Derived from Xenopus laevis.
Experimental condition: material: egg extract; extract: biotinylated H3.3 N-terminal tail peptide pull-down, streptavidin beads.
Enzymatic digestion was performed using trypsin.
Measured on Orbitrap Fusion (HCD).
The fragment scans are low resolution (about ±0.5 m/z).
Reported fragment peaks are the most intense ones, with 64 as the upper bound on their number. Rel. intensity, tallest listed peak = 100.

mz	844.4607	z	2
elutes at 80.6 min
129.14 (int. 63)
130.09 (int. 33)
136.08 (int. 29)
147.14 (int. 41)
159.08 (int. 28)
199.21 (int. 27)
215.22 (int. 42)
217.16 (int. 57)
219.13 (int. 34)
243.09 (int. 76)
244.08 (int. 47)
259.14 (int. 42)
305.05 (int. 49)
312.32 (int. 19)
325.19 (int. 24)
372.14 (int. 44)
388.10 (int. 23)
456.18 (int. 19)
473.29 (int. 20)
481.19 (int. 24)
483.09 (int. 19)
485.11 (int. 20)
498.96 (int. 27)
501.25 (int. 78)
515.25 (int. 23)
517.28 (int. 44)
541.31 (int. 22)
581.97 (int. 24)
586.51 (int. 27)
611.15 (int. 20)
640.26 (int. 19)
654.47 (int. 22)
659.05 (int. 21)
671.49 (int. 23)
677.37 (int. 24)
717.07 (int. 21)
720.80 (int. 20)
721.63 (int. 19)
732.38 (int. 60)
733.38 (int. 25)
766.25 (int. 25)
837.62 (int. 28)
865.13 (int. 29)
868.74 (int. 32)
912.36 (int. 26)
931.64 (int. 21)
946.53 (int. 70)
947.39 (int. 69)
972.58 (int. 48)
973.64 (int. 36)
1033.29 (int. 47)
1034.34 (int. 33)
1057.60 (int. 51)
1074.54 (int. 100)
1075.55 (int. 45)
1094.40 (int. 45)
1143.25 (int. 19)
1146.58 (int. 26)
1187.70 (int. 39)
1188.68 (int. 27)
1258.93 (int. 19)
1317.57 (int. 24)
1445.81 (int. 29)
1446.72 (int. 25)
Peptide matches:
1. IEEEIQTLSQVLSAK: 99%
Chemical formula: C73H126N18O27; Cleavages seen: 9 of 14
Identified fragments:
y1-H2O	129.14
y1	147.14
a2	215.22
b2	243.09
y3	305.05
b3	372.14
b4-H2O	483.09
b4	501.25
y5	517.28
y12^2	659.05
y7	732.38
y7 13C	733.38
y9	946.53
y10	1074.54
y10 13C	1075.55
y11	1187.70
y11 13C	1188.68
y13	1445.81
y13 13C	1446.72